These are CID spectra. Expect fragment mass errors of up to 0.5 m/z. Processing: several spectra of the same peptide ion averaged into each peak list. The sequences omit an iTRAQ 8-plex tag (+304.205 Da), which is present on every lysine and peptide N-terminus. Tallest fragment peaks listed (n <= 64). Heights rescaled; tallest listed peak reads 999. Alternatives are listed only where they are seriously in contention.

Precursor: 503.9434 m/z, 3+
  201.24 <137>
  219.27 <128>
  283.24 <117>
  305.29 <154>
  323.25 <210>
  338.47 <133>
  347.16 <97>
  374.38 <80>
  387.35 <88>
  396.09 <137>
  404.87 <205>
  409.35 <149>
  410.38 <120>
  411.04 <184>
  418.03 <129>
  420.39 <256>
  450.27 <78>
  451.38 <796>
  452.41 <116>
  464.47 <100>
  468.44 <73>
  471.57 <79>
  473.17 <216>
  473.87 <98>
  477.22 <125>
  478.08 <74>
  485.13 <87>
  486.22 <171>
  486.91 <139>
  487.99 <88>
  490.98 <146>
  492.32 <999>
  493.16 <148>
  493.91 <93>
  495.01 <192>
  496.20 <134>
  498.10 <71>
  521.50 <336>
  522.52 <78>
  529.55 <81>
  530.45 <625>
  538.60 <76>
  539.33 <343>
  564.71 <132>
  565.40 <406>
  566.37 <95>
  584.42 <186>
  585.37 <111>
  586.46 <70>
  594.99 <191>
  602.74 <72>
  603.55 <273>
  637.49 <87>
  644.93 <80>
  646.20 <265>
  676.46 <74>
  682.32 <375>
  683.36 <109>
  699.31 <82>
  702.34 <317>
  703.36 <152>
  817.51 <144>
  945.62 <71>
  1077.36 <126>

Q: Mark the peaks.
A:
ion	m/z
y1	451.38
y2	565.40
y2^2	283.24
y4^2	404.87
y5^2	486.22
b2	539.33
b3	702.34
b4	817.51
b4^2	409.35
b5	945.62
b5^2	473.17
b6^2	530.45
y3-NH3	676.46
b5-H2O^2	464.47
b6-H2O^2	521.50
p-H2O^3	498.10
y1 isotope	452.41
y2 isotope	566.37
b3 isotope	703.36

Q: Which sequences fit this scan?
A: SFYDQNK [confident, 98%]

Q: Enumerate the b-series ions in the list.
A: b2, b3, b4, b5 and b6.

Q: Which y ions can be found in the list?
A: y1, y2, y4 and y5.

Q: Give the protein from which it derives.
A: Acid beta-fructofuranosidase 4, vacuolar (BFRUCT4, Q39041), residues 392 to 398.

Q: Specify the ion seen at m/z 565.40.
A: m/z 565.40, ion y2, the last 2 residues (NK), charge 1+.